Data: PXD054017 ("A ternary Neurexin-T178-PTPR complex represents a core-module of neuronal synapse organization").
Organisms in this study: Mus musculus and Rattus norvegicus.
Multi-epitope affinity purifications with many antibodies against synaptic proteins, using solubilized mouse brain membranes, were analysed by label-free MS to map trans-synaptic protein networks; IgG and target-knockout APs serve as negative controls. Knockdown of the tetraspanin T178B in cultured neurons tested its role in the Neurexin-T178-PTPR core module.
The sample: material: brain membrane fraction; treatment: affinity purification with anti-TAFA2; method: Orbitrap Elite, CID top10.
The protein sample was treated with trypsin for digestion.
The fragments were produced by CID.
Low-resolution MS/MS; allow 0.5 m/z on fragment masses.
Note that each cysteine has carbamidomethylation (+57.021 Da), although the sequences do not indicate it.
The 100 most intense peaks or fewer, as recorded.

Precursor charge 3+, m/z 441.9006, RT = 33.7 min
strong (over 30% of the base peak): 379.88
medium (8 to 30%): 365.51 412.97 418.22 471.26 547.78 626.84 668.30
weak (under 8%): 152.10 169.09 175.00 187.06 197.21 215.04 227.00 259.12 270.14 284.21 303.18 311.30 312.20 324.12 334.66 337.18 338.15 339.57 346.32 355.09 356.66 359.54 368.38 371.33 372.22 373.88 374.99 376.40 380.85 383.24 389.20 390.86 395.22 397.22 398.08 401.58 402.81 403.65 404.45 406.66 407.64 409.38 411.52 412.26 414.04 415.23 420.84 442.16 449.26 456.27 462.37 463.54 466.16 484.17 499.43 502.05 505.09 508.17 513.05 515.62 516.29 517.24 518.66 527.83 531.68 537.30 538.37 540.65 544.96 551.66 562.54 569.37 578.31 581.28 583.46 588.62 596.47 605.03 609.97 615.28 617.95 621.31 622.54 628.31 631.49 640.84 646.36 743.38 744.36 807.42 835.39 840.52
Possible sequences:
  ADT(-18.01)LTPPEVDRK: 80%
  another sequence or form: 20%
Observed mass: 1322.680 Da
What each peak is: 303.18 y2; 152.10 y2++; 418.22 y3; 517.24 y4; 259.12 y4++; 646.36 y5; 743.38 y6; 372.22 y6++; 471.26 y8++; 527.83 y9++; 569.37 y10++; 379.88 y10+++; 626.84 y11++; 187.06 b2; 383.24 b4; 484.17 b5; 744.36 y6 isotope